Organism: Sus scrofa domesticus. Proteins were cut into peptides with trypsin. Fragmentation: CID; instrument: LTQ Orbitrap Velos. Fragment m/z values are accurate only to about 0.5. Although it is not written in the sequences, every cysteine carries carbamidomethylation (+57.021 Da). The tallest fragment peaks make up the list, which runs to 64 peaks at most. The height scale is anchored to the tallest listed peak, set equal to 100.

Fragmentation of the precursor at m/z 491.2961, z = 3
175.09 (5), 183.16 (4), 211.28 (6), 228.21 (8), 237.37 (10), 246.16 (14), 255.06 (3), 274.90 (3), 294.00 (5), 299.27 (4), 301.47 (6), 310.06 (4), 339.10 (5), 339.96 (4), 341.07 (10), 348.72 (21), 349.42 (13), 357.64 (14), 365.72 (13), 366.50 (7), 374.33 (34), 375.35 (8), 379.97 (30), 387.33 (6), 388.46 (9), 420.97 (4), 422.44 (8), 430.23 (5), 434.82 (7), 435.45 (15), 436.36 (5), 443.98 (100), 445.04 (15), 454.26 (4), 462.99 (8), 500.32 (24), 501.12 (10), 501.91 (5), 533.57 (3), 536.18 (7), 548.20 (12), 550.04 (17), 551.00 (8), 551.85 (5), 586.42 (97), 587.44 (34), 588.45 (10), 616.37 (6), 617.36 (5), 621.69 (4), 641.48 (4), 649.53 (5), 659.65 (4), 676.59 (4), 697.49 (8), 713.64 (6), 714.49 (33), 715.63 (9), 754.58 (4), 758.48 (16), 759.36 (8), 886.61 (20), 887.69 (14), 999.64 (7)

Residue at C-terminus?
That is arginine (R).

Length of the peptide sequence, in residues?
It has 13 residues.

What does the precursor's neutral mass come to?
Result 1470.866 Da; calc: (m/z − 1.00728) × 3.

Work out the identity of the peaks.
175.09 (y1 +R), 246.16 (y2 +A), 374.33 (y3 +Q), 237.37 (y4^2 +V), 586.42 (y5 +I), 714.49 (y6 +Q), 357.64 (y6^2), 462.99 (y8^2 +PI), 211.28 (b2 +LP), 274.90 (b5^2 +HVT), 758.48 (b7 +PI), 379.97 (b7^2), 886.61 (b8 +Q), 443.98 (b8^2), 999.64 (b9 +I), 500.32 (b9^2), 550.04 (b10^2 +V), 649.53 (b12^2 +QA), 228.21 (y2-H2O), 697.49 (y6-NH3), 434.82 (b8-H2O^2), 183.16 (a2), 375.35 (y3 13C), 587.44 (y5 13C), 715.63 (y6 13C), 759.36 (b7 13C), 887.69 (b8 13C)

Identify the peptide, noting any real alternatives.
LPHVTPIQIVQAR [high]